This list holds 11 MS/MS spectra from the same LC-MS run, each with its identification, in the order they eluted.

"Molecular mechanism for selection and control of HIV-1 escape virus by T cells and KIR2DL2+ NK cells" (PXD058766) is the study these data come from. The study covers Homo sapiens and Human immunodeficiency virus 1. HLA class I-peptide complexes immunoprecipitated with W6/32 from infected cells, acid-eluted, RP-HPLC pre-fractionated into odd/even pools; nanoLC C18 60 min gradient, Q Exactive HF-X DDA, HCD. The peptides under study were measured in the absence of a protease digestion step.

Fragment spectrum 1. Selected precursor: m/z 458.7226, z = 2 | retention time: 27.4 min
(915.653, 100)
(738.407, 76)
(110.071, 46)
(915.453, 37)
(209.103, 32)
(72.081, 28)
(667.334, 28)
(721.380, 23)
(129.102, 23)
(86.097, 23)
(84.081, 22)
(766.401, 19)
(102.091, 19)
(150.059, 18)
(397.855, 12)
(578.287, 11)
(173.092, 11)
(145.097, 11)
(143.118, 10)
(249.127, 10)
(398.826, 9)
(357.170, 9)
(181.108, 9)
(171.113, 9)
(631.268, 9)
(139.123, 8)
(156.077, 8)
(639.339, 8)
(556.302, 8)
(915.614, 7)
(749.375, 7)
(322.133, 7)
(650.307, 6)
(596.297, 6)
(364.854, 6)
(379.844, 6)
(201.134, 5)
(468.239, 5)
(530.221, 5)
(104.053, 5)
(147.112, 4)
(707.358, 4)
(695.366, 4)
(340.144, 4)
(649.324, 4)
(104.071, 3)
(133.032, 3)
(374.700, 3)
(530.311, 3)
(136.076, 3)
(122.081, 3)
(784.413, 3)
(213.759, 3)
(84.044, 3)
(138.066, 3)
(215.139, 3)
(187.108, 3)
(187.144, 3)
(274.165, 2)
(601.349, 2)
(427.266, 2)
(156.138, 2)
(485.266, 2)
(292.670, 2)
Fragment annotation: 156.077 y1 +H, 530.221 y5, 631.268 y6 +T, 173.092 b2 +TA, 138.066 y1-H2O, 145.097 a2, 84.044 imm E-H2O, 86.097 imm L/I, 110.071 imm H
Putative peptide: TAITGTSEH, probability 90%
Chemical formula: C37H61N11O16
Calculated monoisotopic mass: 915.4298 Da
Backbone bonds with an ion: 4 of 8
Protein's organism: Homo sapiens
Likely also present: HAMKQAVM, 2+, precursor 458.23. Ions: 150.059 y1, 209.103 b2, 249.127 y2, 340.144 b3, 468.239 b4, 596.297 b5, 667.334 b6, 707.358 y6, 766.401 b7

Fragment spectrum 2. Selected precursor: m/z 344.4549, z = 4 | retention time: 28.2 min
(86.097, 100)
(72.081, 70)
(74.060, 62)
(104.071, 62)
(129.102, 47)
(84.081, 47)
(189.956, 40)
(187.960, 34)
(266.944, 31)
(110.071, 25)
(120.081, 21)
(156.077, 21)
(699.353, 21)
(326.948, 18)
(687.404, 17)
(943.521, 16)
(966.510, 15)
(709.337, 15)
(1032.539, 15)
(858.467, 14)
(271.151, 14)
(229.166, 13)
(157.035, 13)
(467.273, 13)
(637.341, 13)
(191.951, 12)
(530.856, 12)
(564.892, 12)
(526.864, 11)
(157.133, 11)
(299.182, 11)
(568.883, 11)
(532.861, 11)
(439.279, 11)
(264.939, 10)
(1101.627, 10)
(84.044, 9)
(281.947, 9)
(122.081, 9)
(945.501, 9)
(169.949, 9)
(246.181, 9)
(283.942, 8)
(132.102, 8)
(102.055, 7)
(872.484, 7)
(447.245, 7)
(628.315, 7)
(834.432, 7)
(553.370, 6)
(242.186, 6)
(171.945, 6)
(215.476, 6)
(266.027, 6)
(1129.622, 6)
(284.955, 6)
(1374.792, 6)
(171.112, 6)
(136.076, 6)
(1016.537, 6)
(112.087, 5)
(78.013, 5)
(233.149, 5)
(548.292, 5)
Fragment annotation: 246.181 y2 +KV, 271.151 b2 +RN, 945.501 b7, 1016.537 b8 +A, 1129.622 b9 +I, 1101.627 a9, 1374.792 p, 72.081 imm V, 84.044 imm E-H2O, 84.081 imm K-NH3, 86.097 imm L/I, 102.055 imm E, 112.087 imm R-NH3, 120.081 imm F
Putative peptide: RNFERNKAIKV, probability 90%
Chemical formula: C60H103N21O16
Calculated monoisotopic mass: 1373.7892 Da
Backbone bonds with an ion: 4 of 10
Protein's organism: Homo sapiens

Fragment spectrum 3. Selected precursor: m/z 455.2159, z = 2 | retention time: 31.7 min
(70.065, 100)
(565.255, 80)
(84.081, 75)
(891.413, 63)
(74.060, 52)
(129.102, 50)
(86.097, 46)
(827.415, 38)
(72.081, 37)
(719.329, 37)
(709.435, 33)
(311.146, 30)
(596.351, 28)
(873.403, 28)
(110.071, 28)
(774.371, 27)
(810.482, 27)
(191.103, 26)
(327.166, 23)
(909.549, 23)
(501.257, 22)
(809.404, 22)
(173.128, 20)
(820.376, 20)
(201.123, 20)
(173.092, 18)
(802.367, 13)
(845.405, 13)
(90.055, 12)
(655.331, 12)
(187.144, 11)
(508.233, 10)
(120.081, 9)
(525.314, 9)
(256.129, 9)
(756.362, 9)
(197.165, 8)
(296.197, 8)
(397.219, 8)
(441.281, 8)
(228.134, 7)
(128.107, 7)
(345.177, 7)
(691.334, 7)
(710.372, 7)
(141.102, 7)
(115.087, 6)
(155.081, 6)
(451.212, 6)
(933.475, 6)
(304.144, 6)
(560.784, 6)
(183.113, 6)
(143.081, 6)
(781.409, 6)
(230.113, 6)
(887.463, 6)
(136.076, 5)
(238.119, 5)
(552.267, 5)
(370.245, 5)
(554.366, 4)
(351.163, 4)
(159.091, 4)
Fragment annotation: 90.055 y1 +A, 191.103 y2 +T, 345.177 y4 +PG, 304.144 b2 +RM[Oxidation], 451.212 b3 +F, 508.233 b4 +G, 565.255 b5 +G, 719.329 b7 +PG, 820.376 b8 +T, 173.092 y2-H2O, 230.113 y3-H2O, 327.166 y4-H2O, 501.257 b5-CH4SO, 655.331 b7-CH4SO, 351.163 b7-H2O 2+, 802.367 b8-H2O, 691.334 a7, 238.119 int. PGT-H2O, 256.129 int. PGT, 70.065 imm P, 74.060 imm T, 120.081 imm F
Putative peptide: RM[Oxidation]FGGPGTA, probability 99%
Chemical formula: C38H60N12O12S
Calculated monoisotopic mass: 908.4174 Da
Backbone bonds with an ion: 6 of 8
Protein's organism: Homo sapiens
Likely also present: VTIAKAGIH, 2+, precursor 455.28. Ions: 201.123 b2, 397.219 y4, 525.314 y5, 596.351 y6, 709.435 y7, 810.482 y8

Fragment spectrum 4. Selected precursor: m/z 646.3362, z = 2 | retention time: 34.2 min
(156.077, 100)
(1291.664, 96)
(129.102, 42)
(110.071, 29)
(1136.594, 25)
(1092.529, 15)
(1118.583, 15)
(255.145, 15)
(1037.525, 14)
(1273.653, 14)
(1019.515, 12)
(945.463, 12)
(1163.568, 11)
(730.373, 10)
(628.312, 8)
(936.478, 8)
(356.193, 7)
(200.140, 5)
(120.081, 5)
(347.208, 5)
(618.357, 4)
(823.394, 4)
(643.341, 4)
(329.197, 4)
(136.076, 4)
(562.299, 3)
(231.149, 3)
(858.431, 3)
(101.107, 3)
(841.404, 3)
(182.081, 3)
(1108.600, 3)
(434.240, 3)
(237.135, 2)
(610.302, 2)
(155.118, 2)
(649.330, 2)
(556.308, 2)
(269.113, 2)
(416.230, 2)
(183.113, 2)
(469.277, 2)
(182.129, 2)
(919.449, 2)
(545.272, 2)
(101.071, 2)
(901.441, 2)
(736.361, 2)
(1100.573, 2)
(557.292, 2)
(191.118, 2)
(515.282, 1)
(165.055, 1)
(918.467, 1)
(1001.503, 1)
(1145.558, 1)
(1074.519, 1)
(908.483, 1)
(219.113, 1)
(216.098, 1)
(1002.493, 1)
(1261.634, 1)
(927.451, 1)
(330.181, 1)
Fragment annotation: 156.077 y1 +H, 255.145 y2 +V, 356.193 y3 +T, 469.277 y4 +L, 556.308 y5 +S, 643.341 y6 +S, 730.373 y7 +S, 858.431 y8 +Q, 945.463 y9 +S, 1092.529 y10 +F, 1163.568 y11 +A, 200.140 b2 +KA, 347.208 b3 +F, 434.240 b4 +S, 562.299 b5 +Q, 649.330 b6 +S, 736.361 b7 +S, 823.394 b8 +S, 936.478 b9 +L, 1037.525 b10 +T, 1136.594 b11 +V, 237.135 y2-H2O, 841.404 y8-NH3, 927.451 y9-H2O, 1074.519 y10-H2O, 1145.558 y11-H2O, 182.129 b2-H2O, 183.113 b2-NH3, 329.197 b3-H2O, 330.181 b3-NH3, 416.230 b4-H2O, 545.272 b5-NH3, 918.467 b9-H2O, 919.449 b9-NH3, 1019.515 b10-H2O, 1118.583 b11-H2O, 101.107 a1, 908.483 a9, 1108.600 a11, 1291.664 p, 191.118 int. AF-CO, 216.098 int. SQ, 219.113 int. AF, 101.071 imm Q, 110.071 imm H, 120.081 imm F
Putative peptide: KAFSQSSSLTVH, probability 99%
Chemical formula: C56H90N16O19
Calculated monoisotopic mass: 1290.6568 Da
Backbone bonds with an ion: 11 of 11

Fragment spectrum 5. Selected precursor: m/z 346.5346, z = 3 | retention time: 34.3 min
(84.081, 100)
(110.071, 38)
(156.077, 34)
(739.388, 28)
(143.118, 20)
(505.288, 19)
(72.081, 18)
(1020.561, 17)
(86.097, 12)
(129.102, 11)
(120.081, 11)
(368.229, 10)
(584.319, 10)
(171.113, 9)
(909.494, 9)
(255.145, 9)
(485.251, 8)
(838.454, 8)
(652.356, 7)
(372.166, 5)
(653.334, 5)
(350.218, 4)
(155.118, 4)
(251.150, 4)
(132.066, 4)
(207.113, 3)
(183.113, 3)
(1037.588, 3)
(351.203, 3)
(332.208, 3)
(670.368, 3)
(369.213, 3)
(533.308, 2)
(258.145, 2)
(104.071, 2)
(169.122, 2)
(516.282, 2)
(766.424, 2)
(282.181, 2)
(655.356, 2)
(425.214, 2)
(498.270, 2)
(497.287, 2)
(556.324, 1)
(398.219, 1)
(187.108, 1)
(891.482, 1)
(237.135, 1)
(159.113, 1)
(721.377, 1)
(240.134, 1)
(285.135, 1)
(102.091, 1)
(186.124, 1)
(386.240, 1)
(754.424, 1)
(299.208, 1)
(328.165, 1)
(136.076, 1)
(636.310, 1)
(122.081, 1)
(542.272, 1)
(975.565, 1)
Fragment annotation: 156.077 y1 +H, 255.145 y2 +V, 368.229 y3 +L, 505.288 y4 +H, 652.356 y5 +F, 739.388 y6 +S, 838.454 y7 +V, 909.494 y8 +A, 299.208 b3 +KAV, 386.240 b4 +S, 533.308 b5 +F, 670.368 b6 +H, 237.135 y2-H2O, 350.218 y3-H2O, 721.377 y6-H2O, 891.482 y8-H2O, 183.113 b2-NH3, 282.181 b3-NH3, 369.213 b4-NH3, 516.282 b5-NH3, 653.334 b6-NH3, 766.424 b7-NH3, 1037.588 p, 143.118 int. AV-CO, 159.113 int. VS-CO, 171.113 int. AV, 187.108 int. VS, 240.134 int. AVS-H2O, 251.150 int. HL, 258.145 int. AVS, 285.135 int. FH, 372.166 int. SFH, 398.219 int. FHL, 485.251 int. SFHL, 497.287 int. FHLV, 72.081 imm V, 84.081 imm K-NH3, 86.097 imm L/I, 110.071 imm H, 120.081 imm F
Putative peptide: KAVSFHLVH, probability 99%
Chemical formula: C49H76N14O11
Calculated monoisotopic mass: 1036.5818 Da
Backbone bonds with an ion: 8 of 8
Protein's organism: Homo sapiens

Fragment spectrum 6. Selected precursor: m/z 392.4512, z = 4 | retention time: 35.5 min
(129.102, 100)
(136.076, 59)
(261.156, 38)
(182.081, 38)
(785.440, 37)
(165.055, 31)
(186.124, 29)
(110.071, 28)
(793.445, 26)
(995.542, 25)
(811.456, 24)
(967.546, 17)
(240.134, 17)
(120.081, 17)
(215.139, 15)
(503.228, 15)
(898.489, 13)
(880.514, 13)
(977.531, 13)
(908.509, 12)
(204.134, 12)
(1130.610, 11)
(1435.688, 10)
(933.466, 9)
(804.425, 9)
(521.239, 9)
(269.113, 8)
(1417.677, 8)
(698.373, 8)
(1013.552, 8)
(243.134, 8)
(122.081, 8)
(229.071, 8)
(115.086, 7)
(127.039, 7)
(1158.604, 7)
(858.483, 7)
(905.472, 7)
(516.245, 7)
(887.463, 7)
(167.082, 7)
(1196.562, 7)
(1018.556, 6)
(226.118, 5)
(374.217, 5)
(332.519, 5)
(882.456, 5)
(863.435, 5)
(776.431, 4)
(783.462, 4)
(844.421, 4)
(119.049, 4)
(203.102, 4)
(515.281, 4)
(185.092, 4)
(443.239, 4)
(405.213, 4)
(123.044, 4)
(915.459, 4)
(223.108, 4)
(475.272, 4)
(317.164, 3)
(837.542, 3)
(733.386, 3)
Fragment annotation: 204.134 y2 +KG, 261.156 y3 +G, 521.239 y5 +EM, 1196.562 y11, 243.134 b2 +IE, 186.124 y2-H2O, 503.228 y5-H2O, 516.245 y10-H2O 2+, 1435.688 y13-H2O, 215.139 a2, 120.081 imm F
Putative peptide: IEKFEKEAAEMGKG, probability 90%
Chemical formula: C68H111N17O23S
Calculated monoisotopic mass: 1565.7759 Da
Backbone bonds with an ion: 5 of 13

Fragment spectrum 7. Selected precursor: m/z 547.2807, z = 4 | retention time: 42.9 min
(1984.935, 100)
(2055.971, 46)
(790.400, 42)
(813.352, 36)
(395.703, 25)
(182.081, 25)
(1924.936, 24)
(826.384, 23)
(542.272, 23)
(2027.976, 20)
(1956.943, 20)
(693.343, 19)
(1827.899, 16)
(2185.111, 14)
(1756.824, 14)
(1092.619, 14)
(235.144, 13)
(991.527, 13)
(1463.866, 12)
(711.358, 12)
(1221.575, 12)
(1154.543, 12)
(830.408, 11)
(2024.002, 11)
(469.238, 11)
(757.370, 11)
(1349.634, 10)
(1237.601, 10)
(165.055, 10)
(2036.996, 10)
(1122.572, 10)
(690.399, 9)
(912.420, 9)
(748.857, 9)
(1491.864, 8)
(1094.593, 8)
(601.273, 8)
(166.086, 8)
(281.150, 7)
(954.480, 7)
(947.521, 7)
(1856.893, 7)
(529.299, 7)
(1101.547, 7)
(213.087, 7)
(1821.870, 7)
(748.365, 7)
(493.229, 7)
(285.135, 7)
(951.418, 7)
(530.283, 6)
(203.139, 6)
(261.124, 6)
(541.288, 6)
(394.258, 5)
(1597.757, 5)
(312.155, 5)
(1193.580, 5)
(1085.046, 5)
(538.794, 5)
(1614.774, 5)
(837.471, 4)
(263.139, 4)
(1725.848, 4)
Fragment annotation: 690.399 y6, 837.471 y7 +F, 1221.575 b10, 1349.634 b11 +Q, 748.857 b12 2+ +F, 1597.757 b13 +T, 1725.848 b14 +K, 947.521 y8-H2O, 469.238 b8-H2O 2+, 2036.996 b17-H2O, 1193.580 a10
Putative peptide: DDHGVKFREHQFTKIDTI, probability 90%
Chemical formula: C97H148N28O30
Calculated monoisotopic mass: 2185.0916 Da
Backbone bonds with an ion: 5 of 17
Protein's organism: Homo sapiens

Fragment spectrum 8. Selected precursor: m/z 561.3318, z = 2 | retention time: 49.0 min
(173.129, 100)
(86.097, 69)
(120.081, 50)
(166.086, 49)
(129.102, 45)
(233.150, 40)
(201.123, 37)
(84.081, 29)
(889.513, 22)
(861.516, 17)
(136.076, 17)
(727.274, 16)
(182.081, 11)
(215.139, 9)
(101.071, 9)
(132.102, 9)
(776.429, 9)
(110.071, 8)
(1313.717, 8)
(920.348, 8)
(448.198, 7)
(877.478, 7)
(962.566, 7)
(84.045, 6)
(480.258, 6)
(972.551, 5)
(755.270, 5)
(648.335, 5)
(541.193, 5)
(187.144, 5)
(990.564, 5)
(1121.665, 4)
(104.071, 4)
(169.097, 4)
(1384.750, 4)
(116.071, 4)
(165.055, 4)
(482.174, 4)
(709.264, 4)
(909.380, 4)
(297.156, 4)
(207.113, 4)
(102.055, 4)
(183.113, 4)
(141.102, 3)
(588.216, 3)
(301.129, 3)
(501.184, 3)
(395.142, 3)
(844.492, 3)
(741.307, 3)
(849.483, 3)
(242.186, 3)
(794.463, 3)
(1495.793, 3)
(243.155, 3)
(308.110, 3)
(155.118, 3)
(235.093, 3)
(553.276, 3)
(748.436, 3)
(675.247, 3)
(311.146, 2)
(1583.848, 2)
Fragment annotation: 132.102 y1 +L, 233.150 y2 +T, 242.186 b2 +KI, 776.429 b7, 889.513 b8 +I, 990.564 b9 +T, 215.139 y2-H2O, 972.551 b9-H2O, 748.436 a7, 861.516 a8, 962.566 a9, 84.081 imm K-NH3, 86.097 imm L/I, 120.081 imm F
Putative peptide: KIKDGSFITL, probability 90%
Chemical formula: C52H88N12O15
Calculated monoisotopic mass: 1120.6492 Da
Backbone bonds with an ion: 4 of 9
Protein's organism: Homo sapiens

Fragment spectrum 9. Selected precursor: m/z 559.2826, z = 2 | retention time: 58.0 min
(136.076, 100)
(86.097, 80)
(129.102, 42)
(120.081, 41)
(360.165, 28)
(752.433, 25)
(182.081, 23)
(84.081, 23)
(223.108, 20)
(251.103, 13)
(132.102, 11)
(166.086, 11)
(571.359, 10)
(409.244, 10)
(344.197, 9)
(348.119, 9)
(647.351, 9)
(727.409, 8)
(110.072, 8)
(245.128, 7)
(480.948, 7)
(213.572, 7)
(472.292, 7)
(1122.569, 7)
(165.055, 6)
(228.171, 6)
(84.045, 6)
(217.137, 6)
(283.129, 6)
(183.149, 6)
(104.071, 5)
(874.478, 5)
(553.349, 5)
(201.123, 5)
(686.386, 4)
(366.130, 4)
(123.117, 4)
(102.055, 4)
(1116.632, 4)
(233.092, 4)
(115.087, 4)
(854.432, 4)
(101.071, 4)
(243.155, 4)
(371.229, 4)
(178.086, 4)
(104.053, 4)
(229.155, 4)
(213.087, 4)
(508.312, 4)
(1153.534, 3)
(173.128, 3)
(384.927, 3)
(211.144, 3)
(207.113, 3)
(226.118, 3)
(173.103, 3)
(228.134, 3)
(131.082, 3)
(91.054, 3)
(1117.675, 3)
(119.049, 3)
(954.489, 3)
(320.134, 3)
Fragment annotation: 182.081 y1 +Y, 409.244 y3 +KV, 508.312 y4 +V, 752.433 y6 +PF, 954.489 y8 +SD, 251.103 b2 +YS, 366.130 b3 +D, 233.092 b2-H2O, 348.119 b3-H2O, 223.108 a2, 344.197 int. PFV, 472.292 int. PFVK, 571.359 int. PFVKV, 84.081 imm K-NH3, 120.081 imm F, 136.076 imm Y
Putative peptide: YSDPFVKVY, probability 99%
Chemical formula: C55H76N10O15
Calculated monoisotopic mass: 1116.5492 Da
Backbone bonds with an ion: 6 of 8
Protein's organism: Homo sapiens

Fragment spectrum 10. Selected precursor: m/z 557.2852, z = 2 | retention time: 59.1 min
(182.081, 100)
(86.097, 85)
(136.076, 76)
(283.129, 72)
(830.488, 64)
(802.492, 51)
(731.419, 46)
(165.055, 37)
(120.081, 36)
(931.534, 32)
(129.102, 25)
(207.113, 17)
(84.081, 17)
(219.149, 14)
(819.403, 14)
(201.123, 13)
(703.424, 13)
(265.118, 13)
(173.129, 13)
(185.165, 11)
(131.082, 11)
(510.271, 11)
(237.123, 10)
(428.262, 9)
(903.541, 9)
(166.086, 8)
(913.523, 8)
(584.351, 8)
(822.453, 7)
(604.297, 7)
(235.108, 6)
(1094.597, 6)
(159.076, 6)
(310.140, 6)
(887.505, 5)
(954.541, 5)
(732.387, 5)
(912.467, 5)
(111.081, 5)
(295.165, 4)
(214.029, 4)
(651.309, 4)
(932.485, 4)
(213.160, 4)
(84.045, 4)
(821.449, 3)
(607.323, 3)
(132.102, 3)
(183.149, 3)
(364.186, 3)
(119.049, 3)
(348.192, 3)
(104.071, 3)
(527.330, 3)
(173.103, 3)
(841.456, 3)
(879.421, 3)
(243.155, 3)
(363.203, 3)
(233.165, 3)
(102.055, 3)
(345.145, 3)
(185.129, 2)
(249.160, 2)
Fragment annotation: 182.081 y1 +Y, 295.165 y2 +I, 604.297 y5 +PPD, 235.108 b2 +YA, 363.203 b3 +K, 510.271 b4 +F, 607.323 b5 +P, 819.403 b7 +PD, 932.485 b8 +I, 207.113 a2, 310.140 int. PPD, 84.081 imm K-NH3, 86.097 imm L/I, 120.081 imm F, 136.076 imm Y
Putative peptide: YAKFPPDIY, probability 99%
Chemical formula: C56H76N10O14
Calculated monoisotopic mass: 1112.5542 Da
Backbone bonds with an ion: 6 of 8
Protein's organism: Homo sapiens
Likely also present: SAIRVGFVTY, 2+, precursor 556.81. Ions: 159.076 b2, 283.129 y2, 428.262 b4, 527.330 b5, 584.351 b6, 731.419 b7, 830.488 b8, 841.456 y7, 931.534 b9, 954.541 y8

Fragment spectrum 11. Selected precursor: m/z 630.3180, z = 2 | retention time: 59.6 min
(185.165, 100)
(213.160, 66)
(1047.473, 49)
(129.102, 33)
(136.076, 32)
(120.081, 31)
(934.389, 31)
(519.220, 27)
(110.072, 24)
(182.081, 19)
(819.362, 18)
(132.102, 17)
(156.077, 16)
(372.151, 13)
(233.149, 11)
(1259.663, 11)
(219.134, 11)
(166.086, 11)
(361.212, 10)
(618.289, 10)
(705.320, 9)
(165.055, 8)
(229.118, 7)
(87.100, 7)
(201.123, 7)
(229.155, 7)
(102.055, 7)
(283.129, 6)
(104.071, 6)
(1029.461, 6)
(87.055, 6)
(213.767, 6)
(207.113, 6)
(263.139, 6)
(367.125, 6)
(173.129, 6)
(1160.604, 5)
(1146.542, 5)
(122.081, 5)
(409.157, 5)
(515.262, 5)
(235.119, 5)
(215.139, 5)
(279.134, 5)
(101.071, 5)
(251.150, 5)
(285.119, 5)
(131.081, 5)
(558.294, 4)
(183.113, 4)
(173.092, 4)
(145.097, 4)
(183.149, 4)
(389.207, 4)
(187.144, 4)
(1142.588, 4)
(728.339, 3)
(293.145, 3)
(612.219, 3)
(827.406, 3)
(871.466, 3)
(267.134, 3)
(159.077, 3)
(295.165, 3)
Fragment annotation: 156.077 y1 +H, 285.119 y2 +E, 372.151 y3 +S, 519.220 y4 +F, 618.289 y5 +V, 705.320 y6 +S, 819.362 y7 +N, 934.389 y8 +D, 1047.473 y9 +L, 1146.542 y10 +V, 213.160 b2 +IV, 1029.461 y9-H2O, 185.165 a2, 201.123 int. LD-CO, 229.118 int. LD, 87.055 imm N, 102.055 imm E, 110.072 imm H, 120.081 imm F
Putative peptide: IVLDNSVFSEH, probability 99%
Chemical formula: C56H86N14O19
Calculated monoisotopic mass: 1258.6194 Da
Backbone bonds with an ion: 10 of 10